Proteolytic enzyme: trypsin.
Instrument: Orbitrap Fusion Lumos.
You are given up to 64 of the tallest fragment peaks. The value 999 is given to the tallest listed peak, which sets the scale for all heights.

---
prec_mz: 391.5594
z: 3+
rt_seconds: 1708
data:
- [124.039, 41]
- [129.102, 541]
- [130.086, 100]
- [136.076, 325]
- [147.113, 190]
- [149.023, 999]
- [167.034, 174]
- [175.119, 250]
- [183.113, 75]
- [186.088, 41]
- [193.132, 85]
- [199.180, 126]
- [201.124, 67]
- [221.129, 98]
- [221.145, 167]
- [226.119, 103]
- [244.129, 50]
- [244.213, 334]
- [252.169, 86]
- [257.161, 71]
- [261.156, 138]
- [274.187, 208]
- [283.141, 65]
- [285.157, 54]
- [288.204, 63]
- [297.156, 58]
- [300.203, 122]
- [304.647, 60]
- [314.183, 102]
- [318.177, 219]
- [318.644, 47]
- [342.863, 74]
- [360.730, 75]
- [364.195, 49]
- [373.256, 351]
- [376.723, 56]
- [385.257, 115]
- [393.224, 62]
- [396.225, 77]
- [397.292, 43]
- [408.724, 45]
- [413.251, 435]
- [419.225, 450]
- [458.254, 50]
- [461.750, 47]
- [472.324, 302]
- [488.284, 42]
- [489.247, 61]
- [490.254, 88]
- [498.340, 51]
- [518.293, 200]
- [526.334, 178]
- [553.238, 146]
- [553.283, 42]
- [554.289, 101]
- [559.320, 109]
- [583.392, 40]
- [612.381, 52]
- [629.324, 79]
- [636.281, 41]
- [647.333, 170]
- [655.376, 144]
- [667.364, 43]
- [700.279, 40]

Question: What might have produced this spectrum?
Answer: KGQVLEVTGNK
Conf.: 0.99

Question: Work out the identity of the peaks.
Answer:
129.102: y1-18
130.086: y1-17
147.113: y1
244.129: y2-17
261.156: y2
285.157: GQV internal
297.156: b3-17
314.183: b3
318.177: y3
385.257: a4
396.225: b4-17
413.251: b4
419.225: y4
498.340: a5
518.293: y5
526.334: b5
629.324: y6-18
647.333: y6
655.376: b6

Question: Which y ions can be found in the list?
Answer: y1, y2, y3, y4, y5 and y6.